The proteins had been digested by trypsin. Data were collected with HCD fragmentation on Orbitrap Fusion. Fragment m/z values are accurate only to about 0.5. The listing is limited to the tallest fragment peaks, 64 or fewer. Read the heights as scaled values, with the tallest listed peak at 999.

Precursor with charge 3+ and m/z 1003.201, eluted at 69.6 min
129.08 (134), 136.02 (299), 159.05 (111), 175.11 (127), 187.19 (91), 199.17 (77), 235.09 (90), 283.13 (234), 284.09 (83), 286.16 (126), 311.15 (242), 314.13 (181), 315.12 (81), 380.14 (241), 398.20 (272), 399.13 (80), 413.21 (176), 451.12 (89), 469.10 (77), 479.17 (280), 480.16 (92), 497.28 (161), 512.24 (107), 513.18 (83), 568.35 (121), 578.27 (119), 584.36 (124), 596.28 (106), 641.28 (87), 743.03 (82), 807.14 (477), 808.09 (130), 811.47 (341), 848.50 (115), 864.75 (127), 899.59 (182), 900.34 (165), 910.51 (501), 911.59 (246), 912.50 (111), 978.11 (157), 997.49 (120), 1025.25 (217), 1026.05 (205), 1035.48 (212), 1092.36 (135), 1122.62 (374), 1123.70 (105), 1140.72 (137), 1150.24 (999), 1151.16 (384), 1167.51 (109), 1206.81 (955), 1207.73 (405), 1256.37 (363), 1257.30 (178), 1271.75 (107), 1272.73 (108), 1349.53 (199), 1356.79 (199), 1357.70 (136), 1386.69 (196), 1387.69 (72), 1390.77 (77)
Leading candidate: YFSVVIGGDDVQN[Deamidated]KKPHPDPLLLVAER 80%; else YFSVVIGGDDVQ[Deamidated]NKKPHPDPLLLVAER 15%
Marked peaks for the leading candidate:
m/z 175.11: y1
m/z 910.51: y8
m/z 1122.62: y10
m/z 1356.79: y12
m/z 743.03: y13^2+
m/z 807.14: y14^2+
m/z 864.75: y15^2+
m/z 978.11: y17^2+
m/z 1150.24: y21^2+
m/z 1206.81: y22^2+
m/z 1256.37: y23^2+
m/z 1349.53: y25^2+
m/z 311.15: b2
m/z 398.20: b3
m/z 497.28: b4
m/z 596.28: b5
m/z 286.16: y2-H2O
m/z 380.14: b3-H2O
m/z 479.17: b4-H2O
m/z 578.27: b5-H2O
m/z 283.13: a2
m/z 568.35: a5
m/z 1035.48: b10-H2O or y18^2+
m/z 997.49: parent-H2O^3+
m/z 136.02: Y immonium
m/z 399.13: b3 iso1
m/z 480.16: b4-H2O iso1
m/z 911.59: y8 iso1
m/z 1123.70: y10 iso1
m/z 1357.70: y12 iso1